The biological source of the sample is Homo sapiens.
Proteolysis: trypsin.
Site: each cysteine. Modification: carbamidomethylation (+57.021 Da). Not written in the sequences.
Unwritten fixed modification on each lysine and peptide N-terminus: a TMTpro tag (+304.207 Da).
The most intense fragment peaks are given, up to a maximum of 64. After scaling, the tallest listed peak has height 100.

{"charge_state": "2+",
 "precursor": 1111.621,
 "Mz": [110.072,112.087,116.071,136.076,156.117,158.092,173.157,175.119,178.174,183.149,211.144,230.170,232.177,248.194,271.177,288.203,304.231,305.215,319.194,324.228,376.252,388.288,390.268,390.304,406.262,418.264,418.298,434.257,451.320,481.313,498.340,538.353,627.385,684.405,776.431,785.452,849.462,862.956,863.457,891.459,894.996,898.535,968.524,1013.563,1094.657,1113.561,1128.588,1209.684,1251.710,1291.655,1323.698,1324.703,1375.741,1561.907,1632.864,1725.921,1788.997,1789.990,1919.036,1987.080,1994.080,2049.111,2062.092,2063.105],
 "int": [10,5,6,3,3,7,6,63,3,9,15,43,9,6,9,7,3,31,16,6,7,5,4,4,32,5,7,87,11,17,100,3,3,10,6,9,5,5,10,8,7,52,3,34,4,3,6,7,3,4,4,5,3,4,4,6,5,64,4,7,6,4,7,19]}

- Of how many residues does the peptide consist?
  Residues: 14.

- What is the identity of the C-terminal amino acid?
  Arginine, written R.

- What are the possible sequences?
  EPMKDDITGEPLIR
Conf.: firm

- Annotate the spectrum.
  imm. R-NH3 112.087, y1-NH3 158.092, y1 175.119, internal PL-CO 183.149, internal PL 211.144, y2-NH3 271.177, y2 288.203, cleaved tag 305.215, internal PLI 324.228, a1 406.262, b1 434.257, y4-NH3 481.313, y4 498.340, y5 627.385, y6 684.405, internal PMKD 776.431, y7 785.452, b10++ 862.956, internal PMKDD 891.459, y13++ 894.996, y8 898.535, y9 1013.563, b4 1094.657, y10 1128.588, b5 1209.684, b6 1324.703, y13 1788.997

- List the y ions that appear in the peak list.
  y1, y2, y4, y5, y6, y7, y8, y9, y10 and y13.

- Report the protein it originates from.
  Adenylate kinase 2, mitochondrial (AK2, P54819), residues 161 to 174.

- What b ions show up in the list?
  b1, b4, b5, b6 and b10.

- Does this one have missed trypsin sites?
  Cleavage was missed after K4, for a total of 1.